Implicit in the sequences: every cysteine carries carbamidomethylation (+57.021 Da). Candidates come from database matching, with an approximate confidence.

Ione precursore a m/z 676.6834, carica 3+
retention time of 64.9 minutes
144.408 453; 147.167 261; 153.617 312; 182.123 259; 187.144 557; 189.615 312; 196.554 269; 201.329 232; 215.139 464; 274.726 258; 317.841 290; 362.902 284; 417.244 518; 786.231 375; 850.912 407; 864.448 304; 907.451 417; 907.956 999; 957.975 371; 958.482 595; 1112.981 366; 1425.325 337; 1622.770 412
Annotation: 187.144 = a2, 215.139 = b2, 417.244 = y3, 850.912 = y14 2+, 907.451 = y15 2+, 957.975 = y16 2+, 958.482 = y16 2+ isotope
Matches:
- ITITNDQNRLTPEDIER | probable
Molecular formula: C84H142N26O32
Calculated mass: 2027.0283 Da
Error: +0.0 ppm
Explained intensity: 37%
Backbone bonds with an ion: 4 of 16
From protein: Endoplasmic reticulum chaperone BIP (HSPA5, A0A671V0X6)
Residues: 530-546
Protein's organism: Sparus aurata
Measured neutral mass: 2027.028 Da
Stretches of unproven order: T4-D14, I15-R17

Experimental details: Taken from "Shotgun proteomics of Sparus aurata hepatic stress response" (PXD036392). Taxonomy: Sparus aurata. Sample details: material: liver; trial: overcrowding; time: 54 days. Digestion was done with trypsin. Note that the instrument was Q Exactive.